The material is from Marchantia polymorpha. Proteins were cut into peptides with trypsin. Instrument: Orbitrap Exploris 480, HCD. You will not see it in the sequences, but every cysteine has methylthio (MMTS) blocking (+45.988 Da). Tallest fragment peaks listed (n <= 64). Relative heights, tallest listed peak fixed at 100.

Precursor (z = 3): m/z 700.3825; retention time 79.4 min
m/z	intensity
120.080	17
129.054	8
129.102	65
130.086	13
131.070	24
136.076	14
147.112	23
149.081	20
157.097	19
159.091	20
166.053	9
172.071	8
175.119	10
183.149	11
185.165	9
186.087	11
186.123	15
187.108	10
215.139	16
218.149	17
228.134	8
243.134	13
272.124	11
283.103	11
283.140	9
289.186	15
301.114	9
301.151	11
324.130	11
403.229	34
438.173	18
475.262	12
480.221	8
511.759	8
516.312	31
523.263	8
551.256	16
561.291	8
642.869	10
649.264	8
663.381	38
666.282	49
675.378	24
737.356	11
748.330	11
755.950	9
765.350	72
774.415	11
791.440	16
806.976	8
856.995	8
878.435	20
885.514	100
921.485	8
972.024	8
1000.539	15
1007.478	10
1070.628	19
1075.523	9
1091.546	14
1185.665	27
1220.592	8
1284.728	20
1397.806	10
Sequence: VGDDTTLLVDGKPITVVSNR (0.99)
Chemical formula: C90H155N25O32 | Precursor error: -0.6 ppm | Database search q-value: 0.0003 | Measured neutral mass: 2098.126 Da
Matched peaks:
m/z 129.102: a2
m/z 157.097: b2
m/z 175.119: y1
m/z 272.124: b3
m/z 301.151: DGK internal
m/z 475.262: y4
m/z 642.869: y12++
m/z 675.378: y6
m/z 755.950: y14++
m/z 856.995: y16++
m/z 885.514: y8
m/z 972.024: y18++
m/z 1000.539: y19++
m/z 1070.628: y10
m/z 1185.665: y11
m/z 1284.728: y12
m/z 1397.806: y13